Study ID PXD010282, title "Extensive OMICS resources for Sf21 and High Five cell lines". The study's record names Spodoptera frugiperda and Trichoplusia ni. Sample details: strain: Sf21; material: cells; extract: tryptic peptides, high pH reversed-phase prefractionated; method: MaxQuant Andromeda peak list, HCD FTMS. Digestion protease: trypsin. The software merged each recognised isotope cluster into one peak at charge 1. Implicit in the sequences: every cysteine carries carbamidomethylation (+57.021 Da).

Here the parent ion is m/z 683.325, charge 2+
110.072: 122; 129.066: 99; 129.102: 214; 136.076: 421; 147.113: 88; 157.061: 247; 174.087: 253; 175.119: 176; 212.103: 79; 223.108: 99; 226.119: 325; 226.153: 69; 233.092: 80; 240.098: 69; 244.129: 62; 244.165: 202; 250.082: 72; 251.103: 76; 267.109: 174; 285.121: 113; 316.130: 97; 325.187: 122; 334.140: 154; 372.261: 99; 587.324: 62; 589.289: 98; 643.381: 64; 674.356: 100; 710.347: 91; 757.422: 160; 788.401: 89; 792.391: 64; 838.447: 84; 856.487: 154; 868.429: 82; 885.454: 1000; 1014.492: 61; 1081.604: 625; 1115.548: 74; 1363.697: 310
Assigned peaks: 175.119 = y1+ | 587.324 = y5+ | 674.356 = y6+ | 788.401 = y7+ | 885.454 = y8+ | 1014.492 = y9+ | 1115.548 = y10+ | 251.103 = b2+ | 868.429 = y8-NH3+ | 233.092 = b2-H2O+ | 334.140 = b3-H2O+ | 223.108 = a2+ | 136.076 = imm Y
Plausible peptides:
  YSTEPNSGNLQR 99%
Modified residues: none; Molecular formula: C56H88N18O22; Calculated mass: 1364.6321 Da; Intensity explained: 37%; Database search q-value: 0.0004; Observed mass: 1364.635 Da; Stretches of unproven order: Y1-S2, G8-Q11